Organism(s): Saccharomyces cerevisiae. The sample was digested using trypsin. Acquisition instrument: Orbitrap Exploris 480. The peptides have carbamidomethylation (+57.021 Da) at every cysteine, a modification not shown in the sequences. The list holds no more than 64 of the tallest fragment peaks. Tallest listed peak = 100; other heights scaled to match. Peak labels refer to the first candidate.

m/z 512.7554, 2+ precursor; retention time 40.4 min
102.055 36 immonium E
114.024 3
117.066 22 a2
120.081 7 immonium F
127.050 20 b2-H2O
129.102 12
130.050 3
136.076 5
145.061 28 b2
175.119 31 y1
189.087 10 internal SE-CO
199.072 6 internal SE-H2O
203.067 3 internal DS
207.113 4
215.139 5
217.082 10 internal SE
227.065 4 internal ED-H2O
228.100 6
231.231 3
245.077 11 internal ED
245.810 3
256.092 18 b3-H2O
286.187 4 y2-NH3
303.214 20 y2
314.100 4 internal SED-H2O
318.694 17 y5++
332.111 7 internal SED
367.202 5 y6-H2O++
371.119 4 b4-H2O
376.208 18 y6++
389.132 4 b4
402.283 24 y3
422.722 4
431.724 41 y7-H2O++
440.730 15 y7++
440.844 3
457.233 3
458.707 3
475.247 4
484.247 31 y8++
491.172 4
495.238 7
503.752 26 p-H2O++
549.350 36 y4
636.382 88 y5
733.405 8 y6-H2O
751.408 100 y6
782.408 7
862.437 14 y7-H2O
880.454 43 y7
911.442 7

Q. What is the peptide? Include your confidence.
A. GSEDSFVKR
Estimated probability: 99%
Alternatives: nothing close